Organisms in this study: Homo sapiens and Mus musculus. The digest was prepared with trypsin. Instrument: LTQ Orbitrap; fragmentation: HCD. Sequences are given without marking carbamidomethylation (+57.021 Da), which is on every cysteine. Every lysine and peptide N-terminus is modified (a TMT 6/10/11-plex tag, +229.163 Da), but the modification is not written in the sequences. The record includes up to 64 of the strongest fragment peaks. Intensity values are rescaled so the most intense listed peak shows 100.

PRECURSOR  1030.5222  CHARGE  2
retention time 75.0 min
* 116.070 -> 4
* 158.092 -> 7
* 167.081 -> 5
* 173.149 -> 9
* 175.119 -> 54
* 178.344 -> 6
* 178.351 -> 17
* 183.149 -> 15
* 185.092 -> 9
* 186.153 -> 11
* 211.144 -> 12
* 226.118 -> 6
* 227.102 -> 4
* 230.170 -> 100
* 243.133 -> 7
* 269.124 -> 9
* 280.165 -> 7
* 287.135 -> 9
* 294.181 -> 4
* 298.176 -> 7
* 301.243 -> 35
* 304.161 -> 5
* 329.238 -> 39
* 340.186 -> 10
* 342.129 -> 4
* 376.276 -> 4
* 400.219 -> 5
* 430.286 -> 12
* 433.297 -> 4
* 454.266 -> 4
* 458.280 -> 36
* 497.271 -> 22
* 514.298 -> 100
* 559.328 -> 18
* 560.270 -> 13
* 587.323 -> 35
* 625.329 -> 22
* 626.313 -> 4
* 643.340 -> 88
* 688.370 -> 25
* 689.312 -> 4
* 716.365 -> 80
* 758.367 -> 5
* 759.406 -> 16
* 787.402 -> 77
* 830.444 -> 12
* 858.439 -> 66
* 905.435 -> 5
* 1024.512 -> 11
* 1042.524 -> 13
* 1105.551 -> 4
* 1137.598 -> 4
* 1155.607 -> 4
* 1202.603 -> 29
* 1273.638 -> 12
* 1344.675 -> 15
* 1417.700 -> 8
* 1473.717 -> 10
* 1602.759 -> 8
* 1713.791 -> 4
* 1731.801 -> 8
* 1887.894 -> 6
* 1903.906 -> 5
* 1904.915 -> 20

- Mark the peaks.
  175.12 (y1), 304.16 (y2), 514.30 (y4), 643.34 (y5), 758.37 (y6), 905.44 (y7), 1105.55 (y9), 1202.60 (y10), 1273.64 (y11), 1344.68 (y12), 1473.72 (y13), 1602.76 (y14), 1731.80 (y15), 329.24 (b1), 458.28 (b2), 587.32 (b3), 716.37 (b4), 787.40 (b5), 858.44 (b6), 1042.52 (b8), 1155.61 (b9), 1417.70 (b11), 158.09 (y1-NH3), 287.14 (y2-NH3), 400.22 (y3-NH3), 497.27 (y4-NH3), 625.33 (y5-H2O), 626.31 (y5-NH3), 1713.79 (y15-H2O), 1024.51 (b8-H2O), 1137.60 (b9-H2O), 301.24 (a1), 430.29 (a2), 559.33 (a3), 688.37 (a4), 759.41 (a5), 830.44 (a6), 167.08 (internal-PS-H2O), 183.15 (internal-PL-CO), 185.09 (internal-PS), 211.14 (internal-PL), 227.10 (internal-EP), 243.13 (internal-LE), 280.17 (internal-PSI-H2O), 298.18 (internal-PSI), 340.19 (internal-EPL), 342.13 (internal-DEP), 560.27 (internal-PSIFD), 689.31 (internal-PSIFDE), 230.17 (intact tag)

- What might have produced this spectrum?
  VEEEAAPSIFDEPLER
ID confidence: near certain, 99%
Runners-up: none close

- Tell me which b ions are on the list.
  b1, b2, b3, b4, b5, b6, b8, b9 and b11.

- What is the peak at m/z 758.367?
  mz=758.367; ion=y6; description=the last 6 residues (DEPLER), charge 1+

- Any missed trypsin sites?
  No.

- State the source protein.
  Leiomodin-1 (LMOD1, P29536, Homo sapiens), residues 309 to 324.